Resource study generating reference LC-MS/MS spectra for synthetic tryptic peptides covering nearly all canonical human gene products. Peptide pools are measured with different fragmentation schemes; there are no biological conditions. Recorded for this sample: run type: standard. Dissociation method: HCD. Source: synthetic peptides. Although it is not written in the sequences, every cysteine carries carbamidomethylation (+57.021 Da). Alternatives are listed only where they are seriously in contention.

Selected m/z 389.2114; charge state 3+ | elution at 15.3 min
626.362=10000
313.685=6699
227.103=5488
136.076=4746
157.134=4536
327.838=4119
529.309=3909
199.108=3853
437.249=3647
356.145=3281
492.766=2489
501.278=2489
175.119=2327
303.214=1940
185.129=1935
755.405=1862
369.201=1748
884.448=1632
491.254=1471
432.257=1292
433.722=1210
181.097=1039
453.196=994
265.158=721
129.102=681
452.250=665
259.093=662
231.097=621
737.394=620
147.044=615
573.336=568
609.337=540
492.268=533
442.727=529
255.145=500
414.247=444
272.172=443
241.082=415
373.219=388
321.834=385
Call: LAPEEPPEKR [0.99]
Elemental formula: C51H84N14O17
Share of listed intensity explained: 77%
Bonds covered: 8 of 9
Measured neutral mass: 1164.612 Da
Order not fixed by the main ion series: L1-A2
Ions assigned:
y1 175.119
y2 303.214
y3 432.257
y4 529.309
y4^2 265.158
y5 626.362
y5^2 313.685
y6 755.405
y7 884.448
y7^2 442.727
y8^2 491.254
y8^3 327.838
b2 185.129
y3-H2O 414.247
y5-NH3 609.337
y6-H2O 737.394
y6-H2O^2 369.201
y7-H2O^2 433.722
a2 157.134
int PE-CO 199.108
int PE 227.103
int EE-CO 231.097
int EE-H2O 241.082
int EE 259.093
int PEE 356.145
int PPEK 452.250
int PEEP 453.196